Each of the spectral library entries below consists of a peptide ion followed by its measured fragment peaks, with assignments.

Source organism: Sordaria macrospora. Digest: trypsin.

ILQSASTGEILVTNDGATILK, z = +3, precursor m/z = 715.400
	159.091: 62
	175.118: 40
	185.165: 68
	187.071: 43 internal GE
	199.180: 224 a2
	201.123: 62 internal VT
	216.097: 62 internal QS
	227.175: 149 b2
	242.148: 54 internal LQ
	260.198: 105 y2
	300.154: 60 internal GEI
	355.234: 53 b3
	373.280: 57 y3
	474.328: 118 y4
	513.303: 65 b5
	515.208: 45
	602.388: 248 y6
	628.292: 52
	646.304: 74
	655.305: 52
	717.412: 139 y7
	718.405: 65
	723.365: 49
	741.377: 59 b8-NH3
	758.386: 83
	774.360: 85
	831.455: 342 y8
	851.422: 42
	869.437: 125 b9-H2O
	870.429: 91 b9-NH3
	871.459: 76
	887.448: 404 b9
	915.466: 62 y9-NH3
	932.503: 999 y9
	982.514: 56 b10-H2O
	983.507: 104 b10-NH3
	1000.531: 160 b10
	1014.548: 100 y10-NH3
	1031.576: 638 y10
	1144.653: 233 y11
Estimated probability: 0.99

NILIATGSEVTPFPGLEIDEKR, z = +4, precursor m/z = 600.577
	171.113: 17 internal GL
	175.119: 46 y1
	183.113: 44 internal VT-H2O
	199.072: 23
	199.107: 28 internal TP
	199.181: 52 internal IL-CO
	200.140: 301 a2
	201.123: 20 internal VT
	203.102: 30
	217.133: 179 internal PF-CO
	227.176: 38 internal IL
	228.134: 154 b2
	245.128: 82 internal PF
	256.093: 20
	268.165: 25 internal PGL
	303.214: 64 y2
	341.218: 133 b3
	346.176: 21 internal TPF
	397.208: 30 internal PGLE
	432.257: 47 y3
	454.305: 37 b4
	525.335: 18 b5
	529.289: 16
	547.284: 56 y4
	602.323: 25 y10++
	602.822: 42
	628.295: 17
	651.350: 31
	660.368: 81 y5
	701.873: 20
	789.410: 103 y6
	881.471: 25 b9-H2O
	882.460: 38 b9-NH3
	902.498: 36 y7
	959.516: 124 y8
	1056.569: 999 y9
	1203.624: 48
	1300.687: 200 y11
	1401.725: 124 y12
	1569.878: 70
Estimated probability: 0.99

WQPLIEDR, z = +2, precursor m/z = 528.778
	84.045: 18 immonium E-H2O
	84.081: 41
	85.102: 18
	86.097: 181 immonium L/I
	102.055: 18 immonium E
	110.071: 45
	120.081: 34
	129.054: 17
	129.102: 63
	132.080: 30
	136.076: 51
	147.065: 22
	147.112: 21
	159.091: 598 immonium W
	170.060: 213
	171.113: 20
	175.119: 158 y1
	181.063: 30
	183.149: 64 internal PL-CO
	187.086: 85
	204.113: 263
	211.144: 67 internal PL
	215.118: 62
	225.102: 35
	259.122: 42
	270.123: 17
	287.150: 35 a2
	290.145: 83 y2
	298.118: 322 b2-NH3
	315.145: 147 b2
	324.228: 17 internal PLI
	371.708: 66 y6++
	419.189: 39 y3
	426.733: 21 y7-H2O++
	532.272: 119 y4
	645.356: 79 y5
	724.402: 18 y6-H2O
	725.383: 30 y6-NH3
	742.409: 999 y6
	853.442: 102 y7-NH3
Estimated probability: 0.99